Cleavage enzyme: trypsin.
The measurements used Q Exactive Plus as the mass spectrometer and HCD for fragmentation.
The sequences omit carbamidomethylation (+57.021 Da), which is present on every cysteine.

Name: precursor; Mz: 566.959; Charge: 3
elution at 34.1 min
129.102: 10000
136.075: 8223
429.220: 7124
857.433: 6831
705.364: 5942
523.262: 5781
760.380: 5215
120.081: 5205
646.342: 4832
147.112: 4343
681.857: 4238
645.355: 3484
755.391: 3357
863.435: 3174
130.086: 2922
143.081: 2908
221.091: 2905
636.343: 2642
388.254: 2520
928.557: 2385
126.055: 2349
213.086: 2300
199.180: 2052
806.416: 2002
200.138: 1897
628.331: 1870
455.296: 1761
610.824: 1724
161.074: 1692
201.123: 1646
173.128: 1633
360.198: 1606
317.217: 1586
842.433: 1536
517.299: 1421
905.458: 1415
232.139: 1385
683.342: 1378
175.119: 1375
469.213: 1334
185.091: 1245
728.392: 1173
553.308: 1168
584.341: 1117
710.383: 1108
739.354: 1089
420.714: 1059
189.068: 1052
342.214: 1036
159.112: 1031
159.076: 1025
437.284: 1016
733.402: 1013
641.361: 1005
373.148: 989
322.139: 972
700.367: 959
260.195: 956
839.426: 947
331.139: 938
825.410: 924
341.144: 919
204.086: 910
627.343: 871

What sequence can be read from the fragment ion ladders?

Converting the precursor at m/z 566.959 (3+) to neutral mass gives 1697.855 Da.

We read the y series from the C-terminus, starting from water plus a proton (19.018):
y1 147.112: +128.094 = K
y2 260.195: +113.083 = L/I
y3 317.217: +57.022 = G
y4 388.254: +71.037 = A
y5 517.299: +129.045 = E
y6 645.355: +128.056 = Q
y7 760.380: +115.025 = D
y8 857.433: +97.053 = P
Delta mass, final y ion to intact peptide (MH+): 841.43 = a stretch that the mass alone does not identify

The b ladder begins at 1.007 (a proton) and is read from the N-terminus:
b2 143.081: +142.074 = tentatively A + A
b4 342.214: +199.133 = possibly A + K (order not shown)
b5 455.296: +113.082 = L/I
b6 584.341: +129.045 = E
b7 641.361: +57.020 = G
b8 728.392: +87.031 = S
b9 842.433: +114.041 = N

Together the steps give <gap 142.074><gap 199.133>LEGSNPDQEAGLK, with each open stretch written as its mass. Each L may be isoleucine.

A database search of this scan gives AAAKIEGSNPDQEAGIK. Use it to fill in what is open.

The gap of 142.074 is AA, calculated 142.074.
The gap of 199.133 is AK, calculated 199.132.
The peptide's calculated mass is 1697.858 Da.

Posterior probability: 0.99
Matched peaks: y1-H2O (129.102), y1-NH3 (130.086), b2 (143.081), y1 (147.112), y3(2+) (159.112), y2 (260.195), y3 (317.217), internal PDQ (341.144), b4 (342.214), y4 (388.254), y8(2+) (429.220), b5-H2O (437.284), b5 (455.296), y5 (517.299), b6 (584.341), y6-H2O (627.343), y6-NH3 (628.331), b7 (641.361), y6 (645.355), b8-H2O (710.383), b8 (728.392), y7 (760.380), b9-NH3 (825.410), y8-H2O (839.426), b9 (842.433), y8 (857.433)